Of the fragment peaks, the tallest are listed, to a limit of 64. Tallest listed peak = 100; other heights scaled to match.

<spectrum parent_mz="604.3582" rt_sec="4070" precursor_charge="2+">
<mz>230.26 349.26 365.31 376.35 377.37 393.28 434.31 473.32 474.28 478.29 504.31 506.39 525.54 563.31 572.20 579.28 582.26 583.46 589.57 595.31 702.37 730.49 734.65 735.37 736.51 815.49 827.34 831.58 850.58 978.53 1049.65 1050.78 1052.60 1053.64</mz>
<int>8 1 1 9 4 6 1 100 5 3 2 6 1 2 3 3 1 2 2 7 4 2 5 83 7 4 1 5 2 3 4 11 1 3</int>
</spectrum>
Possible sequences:
* [TMT6plex]-YIGGDPK[TMT6plex] | 98%
Mods: a TMT 6/10/11-plex tag on the N-terminus and a TMT 6/10/11-plex tag on K7
Elemental formula: C50[13C]8H92N10[15N]2O15
Calculated mass: 1206.7014 Da
Precursor mass error: +0.4 ppm
Intensity explained: 78%
Bonds covered: 5 of 6
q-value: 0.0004
Observed mass: 1206.702 Da
Residues the ladder does not order: G4-D5
Fragment matches: 376.35 y1 | 473.32 y2 | 702.37 y5 | 815.49 y6 | 393.28 b1 | 506.39 b2 | 563.31 b3 | 735.37 b5 | 478.29 a2 | 595.31 p-H2O++ | 474.28 y2 isotope | 736.51 b5 isotope

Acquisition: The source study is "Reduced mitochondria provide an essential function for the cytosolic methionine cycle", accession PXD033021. Material from Paratrimastix pyriformis was analysed. The protease used was trypsin. The instrument in this experiment was Orbitrap Fusion; ions were fragmented by CID. Fragment tolerance: 0.5 m/z.